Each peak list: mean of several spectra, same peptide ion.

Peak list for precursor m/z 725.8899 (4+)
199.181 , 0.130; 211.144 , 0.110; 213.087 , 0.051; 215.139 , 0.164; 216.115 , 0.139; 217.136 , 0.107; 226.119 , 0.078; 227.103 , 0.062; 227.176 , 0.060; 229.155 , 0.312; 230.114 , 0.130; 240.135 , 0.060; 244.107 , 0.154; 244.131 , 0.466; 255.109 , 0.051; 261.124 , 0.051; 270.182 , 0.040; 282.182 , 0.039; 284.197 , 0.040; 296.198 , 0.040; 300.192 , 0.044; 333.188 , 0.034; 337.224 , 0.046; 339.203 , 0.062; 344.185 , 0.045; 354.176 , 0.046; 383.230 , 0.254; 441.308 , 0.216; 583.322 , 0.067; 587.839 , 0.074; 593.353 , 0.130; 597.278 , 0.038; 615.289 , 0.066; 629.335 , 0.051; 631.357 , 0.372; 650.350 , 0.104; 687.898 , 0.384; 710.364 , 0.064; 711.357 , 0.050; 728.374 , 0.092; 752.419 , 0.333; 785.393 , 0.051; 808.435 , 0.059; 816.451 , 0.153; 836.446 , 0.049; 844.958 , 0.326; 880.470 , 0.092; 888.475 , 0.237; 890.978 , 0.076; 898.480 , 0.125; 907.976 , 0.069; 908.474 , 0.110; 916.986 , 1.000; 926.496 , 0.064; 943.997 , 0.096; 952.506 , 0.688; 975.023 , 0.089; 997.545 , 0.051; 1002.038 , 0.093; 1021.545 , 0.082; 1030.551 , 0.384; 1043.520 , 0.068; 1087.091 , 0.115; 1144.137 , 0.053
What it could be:
#1 GWGQSVIIGVAGSGQEISTRPFQLVTGR (99%)
Formula: C128H206N38O39; Order not shown by the fragments: G1-W2, G3-V6, T19-V25, T26-R28
What each peak is: [(199.181, "II-CO internal"), (216.115, "a2"), (227.176, "II internal"), (244.107, "b2"), (270.182, "IGV internal"), (282.182, "SVI-H2O internal"), (284.197, "IIG internal"), (300.192, "SVI internal"), (333.188, "y3"), (587.839, "y10++"), (597.278, "b6-H2O"), (615.289, "b6"), (631.357, "y11++"), (687.898, "y12++"), (710.364, "b7-H2O"), (711.357, "b7-H2O iso1"), (728.374, "b7"), (752.419, "y13++"), (816.451, "y14++"), (836.446, "y15-NH3++"), (844.958, "y15++"), (880.470, "b9-H2O"), (888.475, "y16++"), (898.480, "b9"), (907.976, "y17-H2O++"), (908.474, "y17-NH3++"), (916.986, "y17++"), (943.997, "y18-NH3++"), (952.506, "y18++"), (997.545, "b10"), (1002.038, "y19++"), (1021.545, "y20-H2O++"), (1030.551, "y20++"), (1087.091, "y21++")]

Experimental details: The sample originates from Escherichia coli. Fragment ions were generated by HCD.